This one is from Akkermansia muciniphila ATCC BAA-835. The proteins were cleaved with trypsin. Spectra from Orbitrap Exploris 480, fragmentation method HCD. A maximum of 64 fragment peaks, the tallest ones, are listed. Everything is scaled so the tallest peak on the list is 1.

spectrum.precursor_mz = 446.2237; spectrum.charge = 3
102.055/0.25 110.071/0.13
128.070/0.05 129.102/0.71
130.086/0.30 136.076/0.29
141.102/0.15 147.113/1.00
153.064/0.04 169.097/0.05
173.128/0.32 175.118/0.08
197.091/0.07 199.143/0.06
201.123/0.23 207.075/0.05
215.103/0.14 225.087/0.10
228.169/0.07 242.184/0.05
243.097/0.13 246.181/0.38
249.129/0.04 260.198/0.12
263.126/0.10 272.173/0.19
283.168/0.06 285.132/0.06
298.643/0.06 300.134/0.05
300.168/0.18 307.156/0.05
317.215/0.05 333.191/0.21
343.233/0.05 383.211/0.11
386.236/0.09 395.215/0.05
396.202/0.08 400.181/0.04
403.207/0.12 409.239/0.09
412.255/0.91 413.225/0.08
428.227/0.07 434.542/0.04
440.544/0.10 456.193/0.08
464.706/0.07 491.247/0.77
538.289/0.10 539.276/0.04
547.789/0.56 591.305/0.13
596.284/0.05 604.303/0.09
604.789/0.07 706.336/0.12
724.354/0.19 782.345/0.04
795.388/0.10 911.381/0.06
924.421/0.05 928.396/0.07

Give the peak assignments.
147.113: y1 +K | 246.181: y2 +V | 409.239: y3 +Y | 538.289: y4 +E | 724.354: y6 +GE | 795.388: y7 +A | 924.421: y8 +E | 604.789: y10 2+ +FH | 413.225: b3 +KFH | 307.156: b5 2+ +EA | 464.706: b8 2+ +GEE | 129.102: y1-H2O | 130.086: y1-NH3 | 228.169: y2-H2O | 706.336: y6-H2O | 395.215: b3-H2O | 396.202: b3-NH3 | 263.126: b4-NH3 2+ | 596.284: b5-NH3 | 298.643: b5-NH3 2+ | 782.345: b7-NH3 | 911.381: b8-NH3 | 456.193: b8-NH3 2+ | 440.544: precursor-NH3 3+ | 102.055: E immonium | 110.071: H immonium | 136.076: Y immonium

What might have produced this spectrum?
KFHEAGEEYVK, confident, 99%

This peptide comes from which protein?
DUF883 domain-containing protein (Amuc_0162, B2ULW2), residues 74 to 84.